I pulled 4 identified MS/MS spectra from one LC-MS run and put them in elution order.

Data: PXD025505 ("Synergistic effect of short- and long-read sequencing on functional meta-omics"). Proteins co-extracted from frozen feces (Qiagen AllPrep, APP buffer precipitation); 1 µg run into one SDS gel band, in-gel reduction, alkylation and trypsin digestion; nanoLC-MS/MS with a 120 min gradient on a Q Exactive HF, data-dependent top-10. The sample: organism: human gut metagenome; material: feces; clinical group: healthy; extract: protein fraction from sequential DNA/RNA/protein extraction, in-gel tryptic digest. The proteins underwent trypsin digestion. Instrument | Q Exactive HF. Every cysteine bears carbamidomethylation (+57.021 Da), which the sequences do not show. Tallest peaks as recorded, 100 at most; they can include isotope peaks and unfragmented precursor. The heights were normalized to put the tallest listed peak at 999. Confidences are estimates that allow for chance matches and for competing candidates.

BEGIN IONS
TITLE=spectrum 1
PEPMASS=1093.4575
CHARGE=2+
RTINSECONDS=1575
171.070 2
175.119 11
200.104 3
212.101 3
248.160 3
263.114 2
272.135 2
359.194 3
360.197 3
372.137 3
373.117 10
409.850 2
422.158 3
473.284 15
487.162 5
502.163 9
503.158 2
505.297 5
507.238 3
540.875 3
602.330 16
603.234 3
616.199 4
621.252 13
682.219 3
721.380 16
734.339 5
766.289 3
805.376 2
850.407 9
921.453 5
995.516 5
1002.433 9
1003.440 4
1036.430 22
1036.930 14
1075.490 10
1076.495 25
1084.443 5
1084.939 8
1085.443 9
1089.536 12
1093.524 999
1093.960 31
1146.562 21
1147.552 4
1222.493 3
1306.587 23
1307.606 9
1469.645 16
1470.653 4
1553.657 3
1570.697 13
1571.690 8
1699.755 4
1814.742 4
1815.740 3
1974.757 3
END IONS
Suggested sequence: NPCDETYCGPAAESEKETK
Probability correct: 99%
Precursor mass error: +3.0 ppm | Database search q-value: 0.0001 | Order not shown by the fragments: P10-A11, S14-E15, K16-E17, T18-K19
Annotated peaks:
y2+: 248.160
y4+: 505.297
y6+: 721.380
y7+: 850.407
y8+: 921.453
y10+: 1089.536
y11+: 1146.562
y12+: 1306.587
y13+: 1469.645
y14+: 1570.697
y15+: 1699.755
y16+: 1814.742
y18++: 1036.430
b2+: 212.101
b3+: 372.137
b4+: 487.162
b5+: 616.199
y3-H2O+: 359.194
y14-NH3+: 1553.657
prec-H2O++: 1084.443
prec-NH3++: 1084.939
int PCD: 373.117
y18++ 13C: 1036.930
prec-NH3++ 13C: 1085.443
y13+ 13C: 1470.653
y14+ 13C: 1571.690
y16+ 13C: 1815.740

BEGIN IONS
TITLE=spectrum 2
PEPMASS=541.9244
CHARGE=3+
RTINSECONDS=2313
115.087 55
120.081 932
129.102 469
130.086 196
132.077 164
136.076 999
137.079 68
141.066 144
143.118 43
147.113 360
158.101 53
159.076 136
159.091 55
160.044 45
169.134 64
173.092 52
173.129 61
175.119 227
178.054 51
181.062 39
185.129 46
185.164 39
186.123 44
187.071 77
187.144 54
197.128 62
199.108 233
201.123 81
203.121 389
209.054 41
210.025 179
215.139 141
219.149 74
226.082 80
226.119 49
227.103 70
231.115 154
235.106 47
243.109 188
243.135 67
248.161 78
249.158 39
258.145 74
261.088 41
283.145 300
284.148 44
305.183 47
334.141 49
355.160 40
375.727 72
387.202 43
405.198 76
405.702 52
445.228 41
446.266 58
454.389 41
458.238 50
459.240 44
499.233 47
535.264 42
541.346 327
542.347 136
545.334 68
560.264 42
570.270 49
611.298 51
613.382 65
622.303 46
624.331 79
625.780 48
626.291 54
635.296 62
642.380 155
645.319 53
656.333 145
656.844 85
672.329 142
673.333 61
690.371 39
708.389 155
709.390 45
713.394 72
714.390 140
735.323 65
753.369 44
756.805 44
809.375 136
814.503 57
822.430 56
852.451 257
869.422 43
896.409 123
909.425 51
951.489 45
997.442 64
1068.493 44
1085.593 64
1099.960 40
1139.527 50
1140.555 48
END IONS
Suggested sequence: NQIEAATSDFDREK
Probability correct: 99%
Precursor mass error: -1.4 ppm | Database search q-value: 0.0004 | Order not shown by the fragments: N1-Q2, I3-E4, D9-E13
Annotated peaks:
y1+: 147.113
y6+: 809.375
y6++: 405.198
y7+: 896.409
y8++: 499.233
y9+: 1068.493
y10+: 1139.527
y10++: 570.270
b2+: 243.109
y1-H2O+: 129.102
y1-NH3+: 130.086
y2-H2O+: 258.145
y11-H2O++: 625.780
b2-NH3+: 226.082
imm F: 120.081
y6++ 13C: 405.702

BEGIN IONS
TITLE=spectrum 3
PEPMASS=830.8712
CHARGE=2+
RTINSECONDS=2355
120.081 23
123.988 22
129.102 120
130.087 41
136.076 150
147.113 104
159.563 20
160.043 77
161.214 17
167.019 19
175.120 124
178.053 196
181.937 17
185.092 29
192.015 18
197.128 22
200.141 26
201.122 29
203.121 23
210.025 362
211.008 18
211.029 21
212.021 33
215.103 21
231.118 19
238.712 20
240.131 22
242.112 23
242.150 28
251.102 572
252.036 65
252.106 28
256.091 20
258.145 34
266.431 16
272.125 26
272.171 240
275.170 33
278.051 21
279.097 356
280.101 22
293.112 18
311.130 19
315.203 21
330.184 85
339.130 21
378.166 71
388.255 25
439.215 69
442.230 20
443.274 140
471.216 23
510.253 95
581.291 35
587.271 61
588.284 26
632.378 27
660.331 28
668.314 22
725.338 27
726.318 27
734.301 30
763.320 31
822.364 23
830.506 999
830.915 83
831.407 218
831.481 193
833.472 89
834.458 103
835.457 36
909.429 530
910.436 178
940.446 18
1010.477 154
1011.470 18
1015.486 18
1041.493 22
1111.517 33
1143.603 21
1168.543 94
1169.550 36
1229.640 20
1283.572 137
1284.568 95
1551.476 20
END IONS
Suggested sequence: DYVDGTTPSGSAAYEK
Probability correct: 99%
Precursor mass error: +0.9 ppm | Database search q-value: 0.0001 | Order not shown by the fragments: D1-Y2, P8-S9, G10-S11, Y14-E15
Annotated peaks:
y1+: 147.113
y3+: 439.215
y4+: 510.253
y5+: 581.291
y7+: 725.338
y9+: 909.429
y10+: 1010.477
y11+: 1111.517
y12+: 1168.543
y13+: 1283.572
b2+: 279.097
b3+: 378.166
y1-H2O+: 129.102
y1-NH3+: 130.087
y2-H2O+: 258.145
b7-H2O+: 734.301
a2+: 251.102
prec-NH3++: 822.364
int PS: 185.092
int VD: 215.103
int PSG: 242.112
int VDG: 272.125
int YE: 293.112
int PSGSAA: 471.216
imm Y: 136.076
a2+ 13C: 252.106
b2+ 13C: 280.101
y9+ 13C: 910.436
y12+ 13C: 1169.550
y13+ 13C: 1284.568

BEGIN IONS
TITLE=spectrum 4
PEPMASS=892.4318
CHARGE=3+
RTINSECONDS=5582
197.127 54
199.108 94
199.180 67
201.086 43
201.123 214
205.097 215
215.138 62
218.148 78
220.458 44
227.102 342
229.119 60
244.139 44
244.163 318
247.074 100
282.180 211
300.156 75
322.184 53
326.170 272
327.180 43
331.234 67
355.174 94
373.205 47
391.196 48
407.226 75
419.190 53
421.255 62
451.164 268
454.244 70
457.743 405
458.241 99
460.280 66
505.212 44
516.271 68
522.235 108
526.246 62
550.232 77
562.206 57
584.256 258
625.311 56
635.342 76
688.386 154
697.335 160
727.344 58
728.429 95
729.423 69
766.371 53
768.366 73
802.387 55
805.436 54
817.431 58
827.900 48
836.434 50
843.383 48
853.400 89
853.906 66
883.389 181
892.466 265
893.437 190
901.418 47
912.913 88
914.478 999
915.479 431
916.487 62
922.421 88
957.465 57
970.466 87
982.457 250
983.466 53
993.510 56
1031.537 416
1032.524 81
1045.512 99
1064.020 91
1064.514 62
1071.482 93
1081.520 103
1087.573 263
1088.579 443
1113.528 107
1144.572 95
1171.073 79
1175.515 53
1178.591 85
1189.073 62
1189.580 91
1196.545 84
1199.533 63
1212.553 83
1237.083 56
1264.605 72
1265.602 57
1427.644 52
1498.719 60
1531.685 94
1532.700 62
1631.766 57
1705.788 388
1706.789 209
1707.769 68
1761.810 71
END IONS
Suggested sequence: FGMDVVLAHPEGYDVMPEVEEIAK
Probability correct: 99%
Precursor mass error: +2.9 ppm | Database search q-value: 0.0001 | Order not shown by the fragments: M3-D4, V6-L7, A8-H9, P10-D14, V19-E20, A23-K24
Annotated peaks:
y2+: 218.148
y3+: 331.234
y4+: 460.280
y6+: 688.386
y7+: 817.431
y8+: 914.478
y8++: 457.743
y9+: 1045.512
y10+: 1144.572
y15+: 1705.788
y15++: 853.400
y17++: 957.465
y23++: 1264.605
b2+: 205.097
b4+: 451.164
b5+: 550.232
b9+: 970.466
b14+: 1531.685
b16+: 1761.810
y2-NH3+: 201.123
y16-H2O++: 912.913
a5+: 522.235
int LAH: 322.184
int PEV: 326.170
int VLAH: 421.255
int PEVEE: 584.256
int PEVEEI: 697.335
y8++ 13C: 458.241
y15++ 13C: 853.906
y8+ 13C: 915.479
y8+ 13C2: 916.487
b14+ 13C: 1532.700
y15+ 13C: 1706.789